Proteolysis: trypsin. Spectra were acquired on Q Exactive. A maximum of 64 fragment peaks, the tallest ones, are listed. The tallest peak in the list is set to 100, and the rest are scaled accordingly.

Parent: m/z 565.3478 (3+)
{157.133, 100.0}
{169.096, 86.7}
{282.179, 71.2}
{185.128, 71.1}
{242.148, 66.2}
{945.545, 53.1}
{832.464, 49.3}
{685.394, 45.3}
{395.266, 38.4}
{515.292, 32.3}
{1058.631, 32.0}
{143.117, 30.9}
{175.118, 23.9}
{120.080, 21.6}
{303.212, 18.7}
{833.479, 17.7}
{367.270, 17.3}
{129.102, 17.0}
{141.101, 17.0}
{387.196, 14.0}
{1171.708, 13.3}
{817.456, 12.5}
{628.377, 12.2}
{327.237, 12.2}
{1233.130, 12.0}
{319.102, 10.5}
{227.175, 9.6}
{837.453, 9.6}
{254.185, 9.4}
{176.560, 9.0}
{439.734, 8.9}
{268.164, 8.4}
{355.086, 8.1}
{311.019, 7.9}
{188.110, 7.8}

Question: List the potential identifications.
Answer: ALGIPAIILFGIPDRK, probability 0.99

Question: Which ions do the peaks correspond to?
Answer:
mz,ion
303.21,y(2)
515.29,y(4)
628.38,y(5)
685.39,y(6)
832.46,y(7)
945.55,y(8)
1058.63,y(9)
1171.71,y(10)
185.13,b(2)
242.15,b(3)
129.10,y(1)-H2O
157.13,a(2)
141.10,PA-CO internal
169.10,PA internal
227.18,II internal
268.16,GIP internal
282.18,IPA internal
395.27,IPAI internal
120.08,immonium F

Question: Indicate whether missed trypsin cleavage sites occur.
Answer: Uncut after R15; total 1.

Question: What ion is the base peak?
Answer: The annotation at m/z 157.133 is a(2), which stands for the first 2 residues (AL), charge 1+, minus CO.

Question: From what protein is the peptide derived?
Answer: Delta-aminolevulinic acid dehydratase (hemB, A0A0K2GB49), residues 70 to 85.

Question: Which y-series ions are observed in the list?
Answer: y2, y4, y5, y6, y7, y8, y9 and y10.